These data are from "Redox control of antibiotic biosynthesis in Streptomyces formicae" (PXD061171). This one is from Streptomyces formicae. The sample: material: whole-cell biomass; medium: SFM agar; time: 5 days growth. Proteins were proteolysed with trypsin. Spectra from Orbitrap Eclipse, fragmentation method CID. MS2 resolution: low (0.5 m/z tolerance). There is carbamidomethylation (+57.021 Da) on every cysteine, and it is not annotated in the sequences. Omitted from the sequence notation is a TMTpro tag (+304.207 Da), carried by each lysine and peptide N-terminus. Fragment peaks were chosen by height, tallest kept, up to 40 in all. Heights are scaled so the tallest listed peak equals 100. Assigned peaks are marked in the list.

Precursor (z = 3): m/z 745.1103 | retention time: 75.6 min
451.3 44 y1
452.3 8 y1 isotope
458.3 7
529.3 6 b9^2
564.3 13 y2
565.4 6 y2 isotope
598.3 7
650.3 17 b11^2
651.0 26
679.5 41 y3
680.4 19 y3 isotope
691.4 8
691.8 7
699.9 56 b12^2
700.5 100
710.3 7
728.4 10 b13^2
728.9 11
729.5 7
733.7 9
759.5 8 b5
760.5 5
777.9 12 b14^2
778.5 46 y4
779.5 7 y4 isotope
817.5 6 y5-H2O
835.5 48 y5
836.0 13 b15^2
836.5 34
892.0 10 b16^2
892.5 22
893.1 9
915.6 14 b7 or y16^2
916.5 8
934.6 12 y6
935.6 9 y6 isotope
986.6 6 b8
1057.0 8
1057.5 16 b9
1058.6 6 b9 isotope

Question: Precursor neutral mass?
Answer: Result 2232.309 Da; calc: (m/z − 1.00728) × 3.

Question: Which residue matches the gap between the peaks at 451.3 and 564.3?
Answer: The step is 113.0; leucine or isoleucine (L/I) has residue mass 113.1 and matches it.

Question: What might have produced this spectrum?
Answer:
#1 VAQGVGVAANQVGVDLK, 99%